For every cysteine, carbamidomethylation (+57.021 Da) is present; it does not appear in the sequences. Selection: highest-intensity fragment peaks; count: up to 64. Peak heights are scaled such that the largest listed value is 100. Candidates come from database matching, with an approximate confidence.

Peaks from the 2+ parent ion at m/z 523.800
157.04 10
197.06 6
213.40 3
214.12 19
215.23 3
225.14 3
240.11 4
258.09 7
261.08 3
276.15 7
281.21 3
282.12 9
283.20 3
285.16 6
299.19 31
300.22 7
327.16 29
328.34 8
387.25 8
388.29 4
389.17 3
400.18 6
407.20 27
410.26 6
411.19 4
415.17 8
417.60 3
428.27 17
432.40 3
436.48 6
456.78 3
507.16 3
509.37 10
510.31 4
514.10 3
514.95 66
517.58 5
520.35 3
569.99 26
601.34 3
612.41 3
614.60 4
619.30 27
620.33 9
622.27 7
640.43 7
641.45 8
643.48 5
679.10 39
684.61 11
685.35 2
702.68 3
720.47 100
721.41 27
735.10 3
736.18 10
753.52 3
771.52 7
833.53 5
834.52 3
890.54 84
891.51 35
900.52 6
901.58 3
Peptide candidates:
1. GVGLTVLMEK: 99%
Modified residues: none
Formula: C46H83N11O14S
Theoretical neutral mass: 1045.5842 Da
Backbone bonds with an ion: 8 of 9
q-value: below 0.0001
Measured neutral mass: 1045.585 Da
Residues whose order the peaks leave open: G1-V2
Peaks accounted for: 720.47 y6+ | 890.54 y8+ | 514.95 p-H2O++ | 891.51 y8+ M+1 | 299.19 a4+ | 327.16 b4+ | 619.30 y5+ | 407.20 y3+ | 721.41 y6+ M+1 | 214.12 b3+ | 428.27 b5+ | 509.37 b6-H2O+ | 157.04 b2+ | 620.33 y5+ M+1 | 640.43 b7+ | 771.52 b8+ | 276.15 y2+ | 410.26 b5-H2O+ | 900.52 b9+ | 833.53 y7+ | 510.31 b6-H2O+ M+1 | 520.35 y4+ | 753.52 b8-H2O+ | 834.52 y7+ M+1 | 901.58 b9+ M+1 | 601.34 y5-H2O+ | 612.41 a7+

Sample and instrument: The material is from Cutibacterium granulosum DSM 20700. The proteins underwent trypsin digestion. Setup: Orbitrap Fusion Lumos, CID. Fragment masses are of low resolution, good to about 0.5 m/z.